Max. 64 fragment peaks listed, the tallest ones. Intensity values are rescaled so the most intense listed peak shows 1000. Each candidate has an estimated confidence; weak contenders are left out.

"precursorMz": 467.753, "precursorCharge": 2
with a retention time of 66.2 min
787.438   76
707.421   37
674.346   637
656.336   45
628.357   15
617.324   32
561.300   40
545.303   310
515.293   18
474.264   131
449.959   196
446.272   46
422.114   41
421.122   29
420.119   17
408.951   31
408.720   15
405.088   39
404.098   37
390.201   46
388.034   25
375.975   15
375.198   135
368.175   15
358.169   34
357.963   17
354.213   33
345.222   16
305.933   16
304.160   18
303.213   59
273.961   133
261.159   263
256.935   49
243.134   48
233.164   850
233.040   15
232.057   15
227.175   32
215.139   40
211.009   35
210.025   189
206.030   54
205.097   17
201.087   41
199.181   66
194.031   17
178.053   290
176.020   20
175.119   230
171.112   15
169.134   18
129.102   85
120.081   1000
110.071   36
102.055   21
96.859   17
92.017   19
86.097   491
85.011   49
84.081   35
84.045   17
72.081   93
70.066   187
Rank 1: FLEAVAER - 99%
Calculated monoisotopic mass: 933.4920 Da
Bond coverage: 6 of 7
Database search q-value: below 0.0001
Protein match: Methyltransferase domain-containing protein (PA2034, Q9I281)
Protein's organism: Pseudomonas aeruginosa
Precursor neutral mass: 933.491 Da
Residues whose order the peaks leave open: F1-L2
Fragment annotation:
72.08,imm(V)
84.05,imm(E-H2O)
86.10,imm(L/I)
102.06,imm(E)
120.08,imm(F)
171.11,internal AV
175.12,y1
201.09,internal EA
215.14,internal LE-CO
233.16,a2
243.13,internal LE
261.16,b2
304.16,y2
358.17,y3-NH3
375.20,y3
390.20,b3
474.26,y4
545.30,y5
656.34,y6-H2O
674.35,y6

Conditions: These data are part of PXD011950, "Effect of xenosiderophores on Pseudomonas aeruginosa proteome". The sample originates from Pseudomonas aeruginosa PAO1. The sample: strain: PAO1; material: cell lysate; medium: iron-starvation medium. Digestion: trypsin. These spectra were measured on Q Exactive.